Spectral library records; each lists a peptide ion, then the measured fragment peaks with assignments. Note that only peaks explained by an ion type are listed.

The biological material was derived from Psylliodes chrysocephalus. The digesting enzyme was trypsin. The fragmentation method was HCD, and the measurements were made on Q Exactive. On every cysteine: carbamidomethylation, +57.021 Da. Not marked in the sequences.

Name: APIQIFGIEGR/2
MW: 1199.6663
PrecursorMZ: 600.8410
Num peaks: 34
86.097 41 imm. L/I
101.071 6 imm. Q
120.081 5 imm. F
141.102 50 a2
169.097 85 b2
175.119 5 y1
183.149 39 internal-PI-28
211.144 19 internal-PI
214.154 6 internal-IQ-28
232.140 29 y2
242.150 22 internal-IQ
254.185 4 a3
264.171 7 b3-18
282.180 18 b3
339.202 41 internal-PIQ
355.233 3 internal-IQI
361.184 11 y3
382.244 4 a4
393.211 5 b4-17
410.240 43 b4
451.247 10 y8-18^2
452.289 9 internal-PIQI
474.266 6 y4
495.328 8 a5
523.322 13 b5
531.288 47 y5
556.809 5 y10-17^2
565.321 23 y10^2
678.357 100 y6
791.440 78 y7
901.486 4 y8-18
902.475 17 y8-17
919.500 77 y8
1032.583 31 y9
Match confidence: 0.99

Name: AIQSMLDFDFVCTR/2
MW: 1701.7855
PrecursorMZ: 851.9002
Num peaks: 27
157.134 56 a2
175.119 10 y1
185.128 30 b2
198.087 21 internal-QS-18
216.098 23 internal-QS
242.149 9 internal-IQ
276.166 10 y2
313.187 37 b3
329.128 12 internal-QSM-18
347.138 10 internal-QSM
382.208 37 b4-18
400.218 27 b4
419.171 7 y3-17
436.197 39 y3
513.248 15 b5-18
531.260 8 b5
535.266 21 y4
682.334 60 y5
750.834 28 y12-18^2
797.361 38 y6
944.428 63 y7
1059.456 100 y8
1172.539 100 y9
1303.580 34 y10
1390.612 71 y11
1501.648 9 y12-17
1518.677 10 y12
Match confidence: 0.99

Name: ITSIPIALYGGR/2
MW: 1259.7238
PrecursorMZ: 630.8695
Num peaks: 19
175.119 5 y1
183.149 6 internal-IP-28
187.144 13 a2
197.129 8 b2-18
211.144 4 internal-IP
215.139 18 b2
282.181 4 internal-PIA
284.160 53 b3-18
289.162 3 y3
302.171 10 b3
397.244 8 b4-18
423.745 15 y8^2
452.225 4 y4
565.313 4 y5
636.347 11 y6
749.432 3 y7
846.483 100 y8
1046.599 16 y10
1147.643 3 y11
Match confidence: 0.99

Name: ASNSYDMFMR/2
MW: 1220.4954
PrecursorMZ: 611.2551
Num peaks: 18
87.056 58 imm. N
120.081 28 imm. F
131.081 33 a2
136.076 57 imm. Y
159.077 41 b2
174.087 17 internal-SN-28
175.119 45 y1
202.082 42 internal-SN
306.158 27 y2
342.141 15 b4-18
360.150 14 b4
453.227 31 y3
584.268 63 y4
699.295 100 y5
862.358 78 y6
949.390 70 y7
1046.399 14 y8-17
1063.432 30 y8
Match confidence: 0.99